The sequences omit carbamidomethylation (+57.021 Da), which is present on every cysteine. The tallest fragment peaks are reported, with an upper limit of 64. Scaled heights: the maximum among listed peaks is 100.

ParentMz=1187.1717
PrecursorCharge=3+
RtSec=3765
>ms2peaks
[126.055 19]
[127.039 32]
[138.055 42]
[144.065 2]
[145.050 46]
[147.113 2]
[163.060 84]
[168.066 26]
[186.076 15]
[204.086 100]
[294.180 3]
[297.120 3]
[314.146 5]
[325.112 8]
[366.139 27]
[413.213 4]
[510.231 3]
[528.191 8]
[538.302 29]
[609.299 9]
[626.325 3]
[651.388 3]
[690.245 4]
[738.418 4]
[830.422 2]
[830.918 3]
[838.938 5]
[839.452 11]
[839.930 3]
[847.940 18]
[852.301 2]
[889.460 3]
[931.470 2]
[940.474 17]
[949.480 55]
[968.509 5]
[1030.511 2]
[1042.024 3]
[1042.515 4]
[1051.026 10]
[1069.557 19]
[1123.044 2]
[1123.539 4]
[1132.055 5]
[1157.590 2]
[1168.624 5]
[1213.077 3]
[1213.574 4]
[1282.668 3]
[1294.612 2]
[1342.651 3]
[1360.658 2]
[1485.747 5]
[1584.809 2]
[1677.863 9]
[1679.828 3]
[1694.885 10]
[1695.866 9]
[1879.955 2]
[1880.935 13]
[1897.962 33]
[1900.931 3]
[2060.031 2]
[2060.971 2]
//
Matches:
- QGQVN[+1864.6342]VTETSLPFFK (90%)
Calculated mass: 3558.5017 Da
Error: -2.4 ppm
Explained intensity: 59%
Backbone bonds with an ion: 10 of 14
Protein: glucan 1,4-alpha-glucosidase (AO090003000321, Q2ULP9)
Protein positions: 365-379
Taxon: Aspergillus oryzae
Observed mass: 3558.493 Da
Peak annotations:
| m/z | ion |
|---|---|
| 138.055 | HexNAc fragment |
| 144.065 | HexNAc fragment |
| 147.113 | y1 |
| 168.066 | HexNAc-2H2O |
| 186.076 | HexNAc-H2O |
| 204.086 | HexNAc |
| 294.180 | y2 |
| 297.120 | b3-NH3 |
| 314.146 | b3 |
| 366.139 | HexHexNAc |
| 413.213 | b4 |
| 510.231 | b5-NH3 |
| 528.191 | Hex2HexNAc |
| 538.302 | y4 |
| 609.299 | b6-NH3 |
| 626.325 | b6 |
| 651.388 | y5 |
| 738.418 | y6 |
| 847.940 | Y0²⁺ |
| 949.480 | Y1²⁺ |
| 968.509 | y8 |
| 1051.026 | Y2²⁺ |
| 1069.557 | y9 |
| 1132.055 | Y3²⁺ |
| 1168.624 | y10 |
| 1213.077 | Y4²⁺ |
| 1213.574 | Y4²⁺+i |
| 1282.668 | y11 |
| 1694.885 | Y0 |
| 1897.962 | Y1 |

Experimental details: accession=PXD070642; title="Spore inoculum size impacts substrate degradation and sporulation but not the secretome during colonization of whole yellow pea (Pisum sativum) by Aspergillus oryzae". The study covers Lathyrus oleraceus and Aspergillus oryzae RIB40. The study asks how spore inoculum size affects solid-state fermentation of whole yellow pea by Aspergillus oryzae, grown for 7 days. Aqueous extracts of colonized peas from different inoculum sizes were compared by secretome proteomics, alongside enzyme assays, colonization, biomass loss and sporulation. Recorded for this sample: material: aqueous extract of colonized pea; time: 7 days; medium: whole yellow pea (solid-state fermentation). Peptides were produced with trypsin as the protease. The instrument in this experiment was Orbitrap Exploris 480.